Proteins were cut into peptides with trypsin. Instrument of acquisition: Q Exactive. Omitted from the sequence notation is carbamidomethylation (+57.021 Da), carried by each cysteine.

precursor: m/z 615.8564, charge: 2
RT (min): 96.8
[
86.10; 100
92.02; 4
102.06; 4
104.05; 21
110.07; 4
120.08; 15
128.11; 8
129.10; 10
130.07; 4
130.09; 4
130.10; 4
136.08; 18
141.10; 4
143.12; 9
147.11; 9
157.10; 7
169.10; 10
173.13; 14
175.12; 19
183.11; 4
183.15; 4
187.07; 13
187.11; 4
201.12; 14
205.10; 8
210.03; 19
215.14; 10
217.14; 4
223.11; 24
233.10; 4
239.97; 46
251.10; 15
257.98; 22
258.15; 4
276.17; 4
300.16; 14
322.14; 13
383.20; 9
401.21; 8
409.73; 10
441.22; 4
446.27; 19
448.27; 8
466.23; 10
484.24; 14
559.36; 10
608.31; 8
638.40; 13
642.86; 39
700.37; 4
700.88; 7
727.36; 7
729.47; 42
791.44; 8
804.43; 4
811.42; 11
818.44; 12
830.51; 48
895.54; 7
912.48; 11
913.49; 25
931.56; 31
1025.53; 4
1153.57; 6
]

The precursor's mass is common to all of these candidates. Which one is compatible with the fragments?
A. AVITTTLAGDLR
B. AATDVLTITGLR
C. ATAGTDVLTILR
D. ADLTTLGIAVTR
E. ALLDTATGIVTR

(D)
Matched fragment ions of the b and y series: 1 for A, 3 for B, 1 for C, 10 for D and 2 for E.

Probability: 99%
Peaks accounted for:
175.12: y1
276.17: y2
446.27: y4
559.36: y5
729.47: y7
830.51: y8
931.56: y9
187.07: b2
300.16: b3
401.21: b4
383.20: b4-H2O
484.24: b5-H2O
86.10: imm L/I